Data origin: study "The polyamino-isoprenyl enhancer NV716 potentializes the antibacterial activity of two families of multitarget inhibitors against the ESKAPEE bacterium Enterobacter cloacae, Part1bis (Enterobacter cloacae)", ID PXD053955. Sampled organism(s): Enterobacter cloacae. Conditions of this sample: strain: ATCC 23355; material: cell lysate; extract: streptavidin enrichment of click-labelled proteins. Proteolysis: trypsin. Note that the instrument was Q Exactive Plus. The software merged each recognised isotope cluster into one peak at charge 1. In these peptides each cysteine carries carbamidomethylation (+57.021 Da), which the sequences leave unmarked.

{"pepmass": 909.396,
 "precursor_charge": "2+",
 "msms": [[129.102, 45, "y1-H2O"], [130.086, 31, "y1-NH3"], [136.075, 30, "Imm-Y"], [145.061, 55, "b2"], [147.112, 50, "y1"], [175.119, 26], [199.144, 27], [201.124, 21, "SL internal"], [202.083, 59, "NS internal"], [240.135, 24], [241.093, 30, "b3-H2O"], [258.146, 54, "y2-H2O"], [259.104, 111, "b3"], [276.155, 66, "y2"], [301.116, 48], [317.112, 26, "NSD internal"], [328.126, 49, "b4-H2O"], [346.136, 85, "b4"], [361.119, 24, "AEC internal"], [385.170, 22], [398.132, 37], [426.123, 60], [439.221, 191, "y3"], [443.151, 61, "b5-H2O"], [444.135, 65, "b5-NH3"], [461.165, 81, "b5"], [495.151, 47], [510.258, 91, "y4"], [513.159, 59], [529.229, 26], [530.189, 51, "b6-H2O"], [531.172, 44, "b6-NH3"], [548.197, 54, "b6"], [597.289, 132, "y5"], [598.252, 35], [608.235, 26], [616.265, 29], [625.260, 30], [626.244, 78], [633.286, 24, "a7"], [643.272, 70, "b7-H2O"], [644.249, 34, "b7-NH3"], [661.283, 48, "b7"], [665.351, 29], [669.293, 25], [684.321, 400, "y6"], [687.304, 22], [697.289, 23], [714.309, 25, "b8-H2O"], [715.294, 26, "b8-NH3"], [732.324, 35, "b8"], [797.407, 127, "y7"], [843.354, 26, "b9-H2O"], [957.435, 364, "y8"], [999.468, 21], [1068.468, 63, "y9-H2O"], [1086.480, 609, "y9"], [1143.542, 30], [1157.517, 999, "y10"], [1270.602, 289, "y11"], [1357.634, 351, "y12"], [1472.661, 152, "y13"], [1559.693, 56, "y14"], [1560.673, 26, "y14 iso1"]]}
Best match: SGNSDSLAECISSAYEK, 99%
Modifications: only the fixed ones
Chemical formula: C73H116N20O32S
Monoisotopic mass: 1816.7785 Da
Share of listed intensity explained: 88%
Cleavages seen: 15 of 16
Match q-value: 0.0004
From protein: Glycosyltransferase family 4 protein (HWQ14_12980, A0A7H8UF14)
Residues: 314-330
Taxon: Enterobacter cloacae
Residues the ladder does not order: S1-G2